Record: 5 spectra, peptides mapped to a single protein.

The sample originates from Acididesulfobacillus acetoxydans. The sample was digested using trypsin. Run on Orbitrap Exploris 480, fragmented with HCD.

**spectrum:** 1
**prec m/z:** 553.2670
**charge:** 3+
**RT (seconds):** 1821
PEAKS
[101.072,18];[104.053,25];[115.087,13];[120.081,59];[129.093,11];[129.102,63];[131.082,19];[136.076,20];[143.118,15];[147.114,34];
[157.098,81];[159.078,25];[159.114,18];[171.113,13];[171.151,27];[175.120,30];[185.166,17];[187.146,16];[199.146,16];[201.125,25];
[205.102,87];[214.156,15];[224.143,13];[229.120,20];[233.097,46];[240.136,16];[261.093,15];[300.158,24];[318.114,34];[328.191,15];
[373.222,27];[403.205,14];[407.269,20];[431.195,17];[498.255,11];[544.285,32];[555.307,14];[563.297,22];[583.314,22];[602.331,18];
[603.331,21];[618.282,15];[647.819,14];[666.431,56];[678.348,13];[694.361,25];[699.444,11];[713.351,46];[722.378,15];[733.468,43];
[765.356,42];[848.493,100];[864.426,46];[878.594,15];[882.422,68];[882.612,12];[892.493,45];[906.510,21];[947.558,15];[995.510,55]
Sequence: TMMEGLIGFDREMK (prob. 99%)
Explained peaks: 205.102: a2; 882.422: y7; 129.102: y1-H2O; 120.081: immonium F; 995.510: y8; 713.351: y12^2; 233.097: b2; 147.114: y1; 318.114: internal MEG; 104.053: immonium M; 300.158: internal EGL; 563.297: y4; 583.314: y10^2; 498.255: y8^2
Likely interfering peptide: ASVDGGLVLFK, charge 2, m/z 553.32; its peaks: 159.078: b2; 407.269: y3; 733.468: y7; 848.493: y8; 947.558: y9

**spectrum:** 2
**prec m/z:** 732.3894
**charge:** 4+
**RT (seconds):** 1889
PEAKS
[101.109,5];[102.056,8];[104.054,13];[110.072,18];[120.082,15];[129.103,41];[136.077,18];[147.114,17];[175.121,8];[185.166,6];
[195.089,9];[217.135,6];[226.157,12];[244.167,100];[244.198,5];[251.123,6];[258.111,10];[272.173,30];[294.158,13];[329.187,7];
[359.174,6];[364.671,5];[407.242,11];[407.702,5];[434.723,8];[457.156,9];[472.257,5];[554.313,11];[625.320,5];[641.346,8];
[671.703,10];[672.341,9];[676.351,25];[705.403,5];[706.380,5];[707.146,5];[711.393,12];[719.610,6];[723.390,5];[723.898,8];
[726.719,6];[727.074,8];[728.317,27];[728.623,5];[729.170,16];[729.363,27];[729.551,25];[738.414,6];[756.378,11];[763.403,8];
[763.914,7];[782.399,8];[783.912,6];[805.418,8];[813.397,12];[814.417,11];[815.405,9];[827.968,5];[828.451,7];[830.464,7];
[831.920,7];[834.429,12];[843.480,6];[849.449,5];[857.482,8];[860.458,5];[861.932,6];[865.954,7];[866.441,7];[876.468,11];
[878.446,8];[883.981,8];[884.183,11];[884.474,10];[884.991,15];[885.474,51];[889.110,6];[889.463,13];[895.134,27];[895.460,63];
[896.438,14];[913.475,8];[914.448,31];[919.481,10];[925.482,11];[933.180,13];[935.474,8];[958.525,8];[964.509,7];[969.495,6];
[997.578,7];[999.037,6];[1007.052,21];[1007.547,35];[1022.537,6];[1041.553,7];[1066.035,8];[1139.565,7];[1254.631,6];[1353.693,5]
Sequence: HGVIFSDGTPFNAEAVKVNIDRLSDPK (prob. 99%)
Explained peaks: 244.167: y2; 129.103: y1-H2O; 1007.547: y18^2 13C; 914.448: b9; 895.134: b25^3; 1007.052: y18^2; 110.072: immonium H; 147.114: y1; 120.082: immonium F; 884.991: y16^2; 896.438: b9-H2O; 294.158: b3; 226.157: y2-H2O; 813.397: b8; 554.313: b5; 876.468: y16-NH3^2; 407.242: b4; 756.378: b7; 671.703: y18^3; 195.089: b2; 641.346: b6; 102.056: immonium E; 958.525: y17^2; 359.174: internal PFN; 827.968: y15^2; 472.257: internal DRLS; 101.109: immonium K

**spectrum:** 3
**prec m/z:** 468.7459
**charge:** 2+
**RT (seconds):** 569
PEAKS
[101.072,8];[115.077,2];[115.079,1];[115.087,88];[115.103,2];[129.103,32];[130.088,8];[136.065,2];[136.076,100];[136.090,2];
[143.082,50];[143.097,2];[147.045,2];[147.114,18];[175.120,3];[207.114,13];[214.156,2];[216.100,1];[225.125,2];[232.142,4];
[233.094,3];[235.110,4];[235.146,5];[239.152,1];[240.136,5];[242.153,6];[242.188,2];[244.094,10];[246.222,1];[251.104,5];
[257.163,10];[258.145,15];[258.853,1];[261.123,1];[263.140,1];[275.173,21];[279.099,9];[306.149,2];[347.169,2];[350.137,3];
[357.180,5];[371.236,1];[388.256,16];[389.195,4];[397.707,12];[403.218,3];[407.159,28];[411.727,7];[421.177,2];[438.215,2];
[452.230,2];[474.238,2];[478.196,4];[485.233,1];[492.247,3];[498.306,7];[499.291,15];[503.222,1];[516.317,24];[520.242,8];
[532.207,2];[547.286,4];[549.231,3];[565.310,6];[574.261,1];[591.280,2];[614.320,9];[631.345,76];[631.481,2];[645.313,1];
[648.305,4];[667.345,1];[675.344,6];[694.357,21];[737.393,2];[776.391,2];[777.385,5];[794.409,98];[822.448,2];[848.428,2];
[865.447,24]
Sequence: AAYDQIQK (prob. 99%)
Explained peaks: 136.076: immonium Y; 794.409: y6; 115.087: a2; 631.345: y5; 143.082: b2; 129.103: y1-H2O; 407.159: internal YDQ; 516.317: y4; 865.447: y7; 275.173: y2; 147.114: y1; 388.256: y3; 258.145: y2-NH3; 499.291: y4-NH3; 207.114: internal AY-CO; 397.707: y6^2; 257.163: y2-H2O; 244.094: internal DQ; 279.099: internal YD; 614.320: y5-NH3; 520.242: internal YDQI; 130.088: y1-NH3; 101.072: immonium Q; 498.306: y4-H2O; 242.153: internal QI; 777.385: y6-NH3; 357.180: internal DQI; 251.104: internal YD-CO; 235.110: internal AY; 389.195: y6-NH3^2; 478.196: internal AYDQ; 350.137: internal AYD; 549.231: b5; 848.428: y7-NH3; 776.391: y6-H2O; 421.177: b4; 306.149: b3; 214.156: internal QI-CO; 532.207: b5-NH3; 216.100: internal DQ-CO

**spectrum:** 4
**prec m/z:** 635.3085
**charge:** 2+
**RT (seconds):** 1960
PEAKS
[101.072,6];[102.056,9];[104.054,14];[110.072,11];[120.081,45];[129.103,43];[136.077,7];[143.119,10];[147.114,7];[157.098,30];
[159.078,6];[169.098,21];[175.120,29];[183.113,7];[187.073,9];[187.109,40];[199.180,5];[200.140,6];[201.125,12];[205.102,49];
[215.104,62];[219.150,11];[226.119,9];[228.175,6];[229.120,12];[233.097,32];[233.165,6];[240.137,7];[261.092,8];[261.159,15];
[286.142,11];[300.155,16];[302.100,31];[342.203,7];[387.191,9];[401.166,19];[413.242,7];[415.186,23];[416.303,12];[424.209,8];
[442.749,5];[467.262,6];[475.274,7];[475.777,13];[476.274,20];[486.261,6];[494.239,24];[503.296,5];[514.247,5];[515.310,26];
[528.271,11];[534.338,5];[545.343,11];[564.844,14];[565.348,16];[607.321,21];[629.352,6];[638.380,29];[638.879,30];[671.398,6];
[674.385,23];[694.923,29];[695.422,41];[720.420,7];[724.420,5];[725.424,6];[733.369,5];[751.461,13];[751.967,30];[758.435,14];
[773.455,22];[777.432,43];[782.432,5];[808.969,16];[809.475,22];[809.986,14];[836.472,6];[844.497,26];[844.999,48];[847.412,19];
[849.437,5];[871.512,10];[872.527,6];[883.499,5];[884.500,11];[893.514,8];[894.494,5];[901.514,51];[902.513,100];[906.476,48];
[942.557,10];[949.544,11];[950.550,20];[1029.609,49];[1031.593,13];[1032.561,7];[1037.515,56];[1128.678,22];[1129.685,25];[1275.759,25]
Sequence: TMMEGLIGFDR (prob. 99%)
Explained peaks: 1037.515: y9; 205.102: a2; 906.476: y8; 120.081: immonium F; 777.432: y7; 233.097: b2; 175.120: y1; 494.239: y4; 607.321: y5; 104.054: immonium M; 102.056: immonium E
Likely interfering peptide: VDADILFVKQVEEKIR, charge 3, m/z 634.70; its peaks: 215.104: b2; 286.142: b3; 401.166: b4; 416.303: y3; 545.343: y4; 674.385: y5; 773.455: y6; 901.514: y7; 1029.609: y8; 1128.678: y9

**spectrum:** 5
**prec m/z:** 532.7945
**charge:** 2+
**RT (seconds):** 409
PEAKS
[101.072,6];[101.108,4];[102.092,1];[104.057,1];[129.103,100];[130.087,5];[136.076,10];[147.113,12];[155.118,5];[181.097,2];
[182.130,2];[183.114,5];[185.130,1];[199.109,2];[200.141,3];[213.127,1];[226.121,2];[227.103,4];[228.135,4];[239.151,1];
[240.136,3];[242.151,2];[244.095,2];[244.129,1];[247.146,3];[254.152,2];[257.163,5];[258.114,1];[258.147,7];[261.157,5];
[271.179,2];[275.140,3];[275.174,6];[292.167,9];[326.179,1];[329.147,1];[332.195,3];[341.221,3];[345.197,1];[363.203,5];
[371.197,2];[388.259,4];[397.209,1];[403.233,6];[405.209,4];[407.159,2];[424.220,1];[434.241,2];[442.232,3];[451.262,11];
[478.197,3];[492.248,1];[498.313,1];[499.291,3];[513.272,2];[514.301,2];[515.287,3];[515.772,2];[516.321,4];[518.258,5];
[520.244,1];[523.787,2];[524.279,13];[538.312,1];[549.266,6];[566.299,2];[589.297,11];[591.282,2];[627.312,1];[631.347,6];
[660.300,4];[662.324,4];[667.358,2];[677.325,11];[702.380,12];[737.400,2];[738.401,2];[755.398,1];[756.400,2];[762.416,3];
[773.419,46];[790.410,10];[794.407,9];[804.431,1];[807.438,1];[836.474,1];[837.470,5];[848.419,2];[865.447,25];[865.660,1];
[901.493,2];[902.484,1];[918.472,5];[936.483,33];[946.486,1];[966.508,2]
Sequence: KAAYDQIQK (prob. 99%)
Explained peaks: 129.103: y1-H2O; 936.483: y8; 865.447: y7; 524.279: p-NH3^2; 147.113: y1; 677.325: b6; 136.076: immonium Y; 790.410: b7; 794.407: y6; 258.147: y2-NH3; 549.266: b5; 275.174: y2; 101.072: immonium Q; 631.347: y5; 918.472: b8; 130.087: y1-NH3; 183.114: b2-NH3; 257.163: y2-H2O; 101.108: a1; 660.300: b6-NH3; 516.321: y4; 388.259: y3; 200.141: b2; 275.140: b5^2; 478.197: internal AYDQ; 499.291: y4-NH3; 762.416: a7; 271.179: b3; 182.130: b2-H2O; 407.159: internal YDQ; 848.419: y7-NH3; 254.152: b3-NH3; 523.787: p-H2O^2; 434.241: b4; 424.220: y7-H2O^2; 520.244: internal YDQI

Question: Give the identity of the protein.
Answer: Glutathione-binding protein GsiB (DEACI_1382, A0A8S0WN53).

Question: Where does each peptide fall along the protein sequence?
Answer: TMMEGLIGFDR (70-80), TMMEGLIGFDREMK (70-83), HGVIFSDGTPFNAEAVKVNIDRLSDPK (107-133), KAAYDQIQK (474-482), AAYDQIQK (475-482).

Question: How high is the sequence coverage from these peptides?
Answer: Coverage = 50/526 residues = 10%.